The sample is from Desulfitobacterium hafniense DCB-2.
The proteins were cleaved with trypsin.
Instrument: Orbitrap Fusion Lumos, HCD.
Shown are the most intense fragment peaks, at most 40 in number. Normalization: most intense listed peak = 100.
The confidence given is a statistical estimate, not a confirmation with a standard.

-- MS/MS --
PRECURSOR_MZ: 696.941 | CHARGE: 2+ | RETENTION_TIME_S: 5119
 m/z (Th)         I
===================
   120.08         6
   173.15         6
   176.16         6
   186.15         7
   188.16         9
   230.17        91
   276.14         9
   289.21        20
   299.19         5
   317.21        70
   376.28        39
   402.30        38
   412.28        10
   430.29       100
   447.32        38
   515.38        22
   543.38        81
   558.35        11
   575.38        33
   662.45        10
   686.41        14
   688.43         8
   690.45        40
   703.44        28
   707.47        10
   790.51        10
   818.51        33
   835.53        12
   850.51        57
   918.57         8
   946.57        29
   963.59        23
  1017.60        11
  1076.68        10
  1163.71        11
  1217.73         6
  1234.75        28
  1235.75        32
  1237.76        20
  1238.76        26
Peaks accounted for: 376.28 is y1, 447.32 is y2, 575.38 is y3, 703.44 is y4, 850.51 is y5, 963.59 is y6, 1076.68 is y7, 317.21 is b1, 430.29 is b2, 543.38 is b3, 690.45 is b4, 818.51 is b5, 946.57 is b6, 1017.60 is b7, 558.35 is y3-17, 686.41 is y4-17, 412.28 is b2-18, 289.21 is a1, 402.30 is a2, 515.38 is a3, 662.45 is a4, 790.51 is a5, 918.57 is a6, 688.43 is p-17^2, 276.14 is internal FQ, 120.08 is F immonium, 230.17 is cleaved tag
First choice: [TMT6plex]-SLIFQQAK[TMT6plex]
Conf.: 0.99
Other contenders: nothing close
Mods: a TMT 6/10/11-plex tag on the N-terminus and a TMT 6/10/11-plex tag on K8; Molecular formula: C59[13C]8H111N13[15N]2O16; Calculated mass: 1391.8542 Da; Bonds covered: 7 of 7; Organism: Desulfitobacterium hafniense; Neutral mass: 1391.867 Da; Specificity: one end was not made by the enzyme; Order not shown by the fragments: none